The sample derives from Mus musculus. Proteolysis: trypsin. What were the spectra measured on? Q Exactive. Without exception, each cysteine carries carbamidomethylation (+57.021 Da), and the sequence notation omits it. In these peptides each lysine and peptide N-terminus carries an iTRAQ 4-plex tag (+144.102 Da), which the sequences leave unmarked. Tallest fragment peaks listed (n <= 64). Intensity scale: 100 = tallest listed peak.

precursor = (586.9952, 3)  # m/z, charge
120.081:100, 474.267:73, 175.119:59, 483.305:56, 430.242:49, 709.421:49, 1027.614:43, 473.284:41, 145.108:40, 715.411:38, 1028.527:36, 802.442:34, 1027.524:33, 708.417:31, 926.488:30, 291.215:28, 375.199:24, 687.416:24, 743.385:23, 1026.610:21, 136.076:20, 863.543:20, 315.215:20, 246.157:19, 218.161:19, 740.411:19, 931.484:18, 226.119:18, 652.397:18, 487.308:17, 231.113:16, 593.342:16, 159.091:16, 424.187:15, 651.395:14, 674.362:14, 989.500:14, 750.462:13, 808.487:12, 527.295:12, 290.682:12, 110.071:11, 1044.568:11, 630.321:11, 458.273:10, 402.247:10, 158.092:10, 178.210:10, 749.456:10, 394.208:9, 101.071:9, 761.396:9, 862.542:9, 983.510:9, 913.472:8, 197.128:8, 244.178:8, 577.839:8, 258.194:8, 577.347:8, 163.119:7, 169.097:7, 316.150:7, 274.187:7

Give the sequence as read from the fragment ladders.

The precursor, m/z 586.9952 with charge state 3+, has neutral mass 1757.964 Da.

We read the y series from the C-terminus, starting from water plus a proton (19.018):
y1 175.119: +156.101 = R
y2 274.187: +99.068 = V
y3 402.247: +128.060 = Q
y4 473.284: +71.037 = A
y6 687.416: +214.132 = possibly L/I + T
y7 802.442: +115.026 = D
y8 931.484: +129.042 = E
y9 1044.568: +113.084 = L/I
From the last y ion up to MH+: 714.40 = a gap of unknown composition

b ladder (N-terminus first), start = proton (1.007):
b1 246.157: +245.150 = T with the terminal +144.10
b2 375.199: +129.042 = E
b3 474.267: +99.068 = V
b5 715.411: +241.144 = possibly L/I + Q

Result: TEV[241.144]LED[214.132]AQVR, incomplete where a mass is shown. L stands for leucine or isoleucine, which have the same mass.

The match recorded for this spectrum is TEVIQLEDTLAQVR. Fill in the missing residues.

The gap of 241.144 is IQ, calculated 241.143.
The gap of 214.132 is TL, calculated 214.132.
Peptide mass: 1757.965 Da (calculated).

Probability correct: 99%
Fragment assignments:
Imm-Q	101.071
tag ion	145.108
y1-NH3	158.092
y1	175.119
a1	218.161
b1	246.157
y2	274.187
b2	375.199
y3	402.247
y4	473.284
b3	474.267
y6	687.416
b5	715.411
y7	802.442
y8-H2O	913.472
y8	931.484
y9	1044.568